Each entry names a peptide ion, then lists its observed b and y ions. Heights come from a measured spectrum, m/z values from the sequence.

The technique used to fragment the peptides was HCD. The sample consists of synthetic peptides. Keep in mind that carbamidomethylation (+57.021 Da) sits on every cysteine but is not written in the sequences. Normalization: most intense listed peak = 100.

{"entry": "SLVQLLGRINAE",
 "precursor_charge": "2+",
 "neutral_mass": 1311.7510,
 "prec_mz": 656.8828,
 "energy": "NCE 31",
 "mz": [201.123,300.192,428.250,434.274,507.291,541.334,556.825,583.356,602.326,654.419,659.347,772.431,867.541,885.515,1013.574,1112.642],
 "intensity": [100,35,25,4,4,21,1,6,10,5,100,88,12,69,57,18],
 "assignment": ["b2","b3","b4","b8(2+)","y9(2+)","b5","y10(2+)","b11(2+)","y5","b6","y6","y7","b8","y8","y9","y10"]}

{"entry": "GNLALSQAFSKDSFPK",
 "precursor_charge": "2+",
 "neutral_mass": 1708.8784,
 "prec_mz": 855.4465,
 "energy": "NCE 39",
 "mz": [147.113,172.072,244.166,285.156,356.193,391.234,469.277,478.248,593.293,721.388,808.420,955.488,1026.526,1154.584,1241.616,1354.700],
 "intensity": [21,96,71,100,28,7,5,10,11,8,13,11,14,4,14,8],
 "assignment": ["y1","b2","y2","b3","b4","y3","b5","y8(2+)","y5","y6","y7","y8","y9","y10","y11","y12"]}

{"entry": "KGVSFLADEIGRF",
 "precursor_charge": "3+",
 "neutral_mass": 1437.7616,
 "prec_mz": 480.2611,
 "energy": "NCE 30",
 "mz": [166.086,186.124,246.650,285.192,316.692,322.187,368.685,372.224,379.209,492.293,519.293,621.336,632.377,703.414,736.362,807.400,818.441,920.484,947.483],
 "intensity": [20,2,5,5,3,3,2,6,100,75,81,39,61,20,60,29,29,2,22],
 "assignment": ["y1","b2","y4(2+)","b3","b6(2+)","y2","y6(2+)","b4","y3","y4","b5","y5","b6","b7","y6","y7","b8","y8","b9"]}

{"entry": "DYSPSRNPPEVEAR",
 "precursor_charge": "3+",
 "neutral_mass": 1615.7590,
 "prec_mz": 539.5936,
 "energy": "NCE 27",
 "mz": [246.156,279.098,350.685,366.130,375.199,399.211,474.267,577.799,603.310,626.326,669.842,700.362,797.415,820.358],
 "intensity": [5,22,2,8,2,16,4,4,4,87,100,11,2,8],
 "assignment": ["y2","b2","y6(2+)","b3","y3","y7(2+)","y4","y10(2+)","y5","y11(2+)","y12(2+)","y6","y7","b7"]}

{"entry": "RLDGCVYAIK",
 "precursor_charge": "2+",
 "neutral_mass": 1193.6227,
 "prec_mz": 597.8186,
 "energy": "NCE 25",
 "mz": [147.113,260.197,270.192,331.234,351.174,385.219,432.705,468.224,494.297,524.766,593.366,602.271,701.340,810.418,864.403,925.445,935.440,1038.529,1048.524],
 "intensity": [79,48,2,22,9,38,46,58,11,6,1,7,37,22,31,4,100,3,73],
 "assignment": ["y1","y2","b2","y3","b6(2+)","b3","b7(2+)","b8(2+)","y4","b9(2+)","y5","b5","b6","y7","b7","y8","b8","y9","b9"]}

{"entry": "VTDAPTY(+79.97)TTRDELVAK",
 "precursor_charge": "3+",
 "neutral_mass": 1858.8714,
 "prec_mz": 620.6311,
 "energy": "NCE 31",
 "mz": [147.113,201.123,218.150,316.150,317.218,387.187,430.302,559.345,638.303,688.826,737.353,772.871,821.872,830.385,880.909,931.521,1376.646,1543.668],
 "intensity": [15,19,19,14,6,4,3,5,4,8,100,48,5,65,34,1,2,2],
 "assignment": ["y1","b2","y2","b3","y3","b4","y4","y5","y10(2+)","y11(2+)","y12(2+)","y13(2+)","b14(2+)","y14(2+)","y15(2+)","y8","y11","b13"]}